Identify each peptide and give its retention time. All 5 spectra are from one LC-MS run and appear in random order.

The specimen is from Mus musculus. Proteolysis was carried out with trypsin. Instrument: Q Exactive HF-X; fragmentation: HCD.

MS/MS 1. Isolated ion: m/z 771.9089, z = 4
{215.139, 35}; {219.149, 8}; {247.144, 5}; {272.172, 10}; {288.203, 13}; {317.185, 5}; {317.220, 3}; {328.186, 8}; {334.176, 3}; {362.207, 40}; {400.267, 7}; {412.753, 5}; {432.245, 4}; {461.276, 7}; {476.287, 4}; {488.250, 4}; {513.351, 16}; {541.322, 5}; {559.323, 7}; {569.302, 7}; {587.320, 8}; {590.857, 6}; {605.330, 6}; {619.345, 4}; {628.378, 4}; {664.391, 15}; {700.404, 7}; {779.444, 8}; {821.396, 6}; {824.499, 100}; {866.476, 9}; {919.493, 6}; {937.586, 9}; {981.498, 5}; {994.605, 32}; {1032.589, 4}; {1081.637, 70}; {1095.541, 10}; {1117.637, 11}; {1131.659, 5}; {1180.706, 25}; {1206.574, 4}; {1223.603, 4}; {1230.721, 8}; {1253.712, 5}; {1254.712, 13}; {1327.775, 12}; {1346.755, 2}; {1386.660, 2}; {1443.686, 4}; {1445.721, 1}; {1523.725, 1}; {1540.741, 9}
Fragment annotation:
317.220 → y3 +AVK
432.245 → y4 +D
569.302 → y5 +H
779.444 → y7 +PL
866.476 → y8 +S
981.498 → y9 +D
1095.541 → y10 +N
1223.603 → y11 +Q
1386.660 → y12 +Y
1443.686 → y13 +G
1540.741 → y14 +P
821.396 → y15²⁺ +T
328.186 → b3 +VVE
1117.637 → b10
559.323 → b10²⁺
1230.721 → b11 +L
1206.574 → y11-NH3
1523.725 → y14-NH3
First choice: VVELLLQHNALVNTPGYQNDSPLHDAVK - secure
Probable co-eluting peptide: TLFVSGLPVDIKPR, 2+, precursor 771.46. Ions: b2 215.139, y2 272.172, b3 362.207, y3 400.267, b4 461.276, y4 513.351, b6 605.330, y5 628.378, y7 824.499, y8 937.586, y9 994.605, y10 1081.637, y11 1180.706, y12 1327.775
Retention time: 67.6 min

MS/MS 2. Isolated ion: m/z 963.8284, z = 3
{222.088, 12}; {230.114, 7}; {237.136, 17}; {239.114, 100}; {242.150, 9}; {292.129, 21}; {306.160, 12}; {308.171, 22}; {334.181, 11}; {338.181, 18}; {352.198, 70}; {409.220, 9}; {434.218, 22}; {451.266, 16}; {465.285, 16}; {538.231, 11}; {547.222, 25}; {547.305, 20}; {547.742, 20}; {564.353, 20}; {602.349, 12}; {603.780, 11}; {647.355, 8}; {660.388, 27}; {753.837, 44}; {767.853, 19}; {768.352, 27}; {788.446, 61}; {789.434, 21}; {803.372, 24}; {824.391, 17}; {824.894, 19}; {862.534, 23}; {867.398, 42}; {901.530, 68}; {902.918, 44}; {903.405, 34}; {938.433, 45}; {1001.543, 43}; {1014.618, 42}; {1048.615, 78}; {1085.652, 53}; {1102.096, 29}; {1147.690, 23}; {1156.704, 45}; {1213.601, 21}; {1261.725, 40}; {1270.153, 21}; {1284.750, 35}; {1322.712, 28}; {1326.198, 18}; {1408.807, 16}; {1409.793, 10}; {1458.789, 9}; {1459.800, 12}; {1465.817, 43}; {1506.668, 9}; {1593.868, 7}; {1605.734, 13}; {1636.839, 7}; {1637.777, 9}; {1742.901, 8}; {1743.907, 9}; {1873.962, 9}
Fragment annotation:
306.160 → y2 +MR
434.218 → y3 +Q
547.305 → y4 +I
660.388 → y5 +I
788.446 → y6 +Q
901.530 → y7 +L
451.266 → y7²⁺
1014.618 → y8 +L
1085.652 → y9 +A
1284.750 → y11 +QA
1742.901 → y15
1873.962 → y16 +M
1326.198 → y24²⁺
239.114 → b2 +TH
352.198 → b3 +L
465.285 → b4 +L
1506.668 → b14
753.837 → b14²⁺
1605.734 → b15 +V
803.372 → b15²⁺
867.398 → b16²⁺ +Q
902.918 → b17²⁺ +A
938.433 → b18²⁺ +A
230.114 → int SAA
242.150 → int LQ
1743.907 → y15+i
First choice: THLLSAAQGHMDEDVQAALLQIIQMR - secure
Probable co-eluting peptide: GLYQGFNVSVQGIIIYR, 2+, precursor 964.02. Ions: y2 338.181, y4 564.353, y9 1048.615, y10 1147.690, y11 1261.725, y13 1465.817, y14 1593.868
Retention time: 89.5 min

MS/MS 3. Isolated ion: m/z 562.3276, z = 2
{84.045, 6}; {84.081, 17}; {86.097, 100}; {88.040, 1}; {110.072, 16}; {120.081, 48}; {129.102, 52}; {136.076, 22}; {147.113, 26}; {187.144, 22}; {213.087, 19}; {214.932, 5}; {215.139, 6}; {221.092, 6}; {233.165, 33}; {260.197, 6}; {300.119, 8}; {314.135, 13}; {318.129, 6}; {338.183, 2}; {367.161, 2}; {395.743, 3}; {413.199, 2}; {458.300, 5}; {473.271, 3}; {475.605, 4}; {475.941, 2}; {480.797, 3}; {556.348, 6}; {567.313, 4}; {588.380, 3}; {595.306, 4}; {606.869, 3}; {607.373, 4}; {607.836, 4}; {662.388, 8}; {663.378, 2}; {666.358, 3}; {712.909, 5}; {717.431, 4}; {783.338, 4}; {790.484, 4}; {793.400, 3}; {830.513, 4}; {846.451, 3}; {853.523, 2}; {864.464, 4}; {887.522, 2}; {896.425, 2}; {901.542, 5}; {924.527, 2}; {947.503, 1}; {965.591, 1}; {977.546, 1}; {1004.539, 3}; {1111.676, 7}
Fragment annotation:
147.113 → y1 +K
260.197 → y2 +I
458.300 → y4 +PT
662.388 → y6 +GF
790.484 → y7 +K
395.743 → y7²⁺
480.797 → y9²⁺ +GI
221.092 → b2 +YG
666.358 → b6
864.464 → b8 +PT
977.546 → b9 +I
129.102 → y1-H2O
846.451 → b8-H2O
187.144 → int TI-CO
215.139 → int TI
84.081 → imm K-NH3
86.097 → imm L/I
120.081 → imm F
136.076 → imm Y
First choice: YGIKGFPTIK - secure
Retention time: 47.9 min

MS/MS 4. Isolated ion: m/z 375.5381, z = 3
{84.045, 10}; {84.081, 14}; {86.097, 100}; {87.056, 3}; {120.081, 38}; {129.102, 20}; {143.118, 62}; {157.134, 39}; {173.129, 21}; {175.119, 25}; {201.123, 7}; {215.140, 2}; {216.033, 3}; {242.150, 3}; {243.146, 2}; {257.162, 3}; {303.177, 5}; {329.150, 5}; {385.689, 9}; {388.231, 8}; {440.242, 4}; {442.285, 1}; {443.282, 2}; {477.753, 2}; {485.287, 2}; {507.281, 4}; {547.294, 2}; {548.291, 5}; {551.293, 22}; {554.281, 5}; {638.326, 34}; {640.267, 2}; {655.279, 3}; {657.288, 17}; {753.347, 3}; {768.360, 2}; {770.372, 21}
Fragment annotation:
175.119 → y1 +R
303.177 → y2 +Q
440.242 → y3 +H
554.281 → y4 +N
657.288 → y5 +C
329.150 → y5²⁺
770.372 → y6 +L
385.689 → y6²⁺
477.753 → y8²⁺ +AI
242.150 → b3 +AVA
640.267 → y5-NH3
753.347 → y6-NH3
143.118 → a2
84.045 → imm Q-NH3
86.097 → imm L/I
87.056 → imm N
First choice: AVAILCNHQR - secure
Retention time: 28.5 min

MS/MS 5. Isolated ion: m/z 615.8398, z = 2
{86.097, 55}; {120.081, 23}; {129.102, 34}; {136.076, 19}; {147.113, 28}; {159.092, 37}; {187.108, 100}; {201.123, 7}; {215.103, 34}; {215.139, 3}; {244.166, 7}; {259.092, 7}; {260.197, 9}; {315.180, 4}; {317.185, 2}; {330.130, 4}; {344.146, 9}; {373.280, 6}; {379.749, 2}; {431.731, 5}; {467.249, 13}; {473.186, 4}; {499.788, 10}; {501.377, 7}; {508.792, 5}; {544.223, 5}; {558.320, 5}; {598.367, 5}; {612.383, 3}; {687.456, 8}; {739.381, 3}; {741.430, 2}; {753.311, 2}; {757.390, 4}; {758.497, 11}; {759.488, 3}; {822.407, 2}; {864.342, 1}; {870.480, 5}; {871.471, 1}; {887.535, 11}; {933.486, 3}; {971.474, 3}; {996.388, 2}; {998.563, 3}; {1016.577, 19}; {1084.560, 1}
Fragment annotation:
147.113 → y1 +K
260.197 → y2 +L
373.280 → y3 +L
501.377 → y4 +K
687.456 → y5 +W
758.497 → y6 +A
379.749 → y6²⁺
887.535 → y7 +E
1016.577 → y8 +E
508.792 → y8²⁺
558.320 → y9²⁺ +V
215.103 → b2 +DV
344.146 → b3 +E
473.186 → b4 +E
544.223 → b5 +A
971.474 → b8 +WKL
1084.560 → b9 +L
129.102 → y1-H2O
998.563 → y8-H2O
499.788 → y8-H2O²⁺
187.108 → a2
259.092 → int EE
315.180 → int WK
330.130 → int EEA
86.097 → imm L/I
159.092 → imm W
First choice: DVEEAWKLLK - secure
Retention time: 62.4 min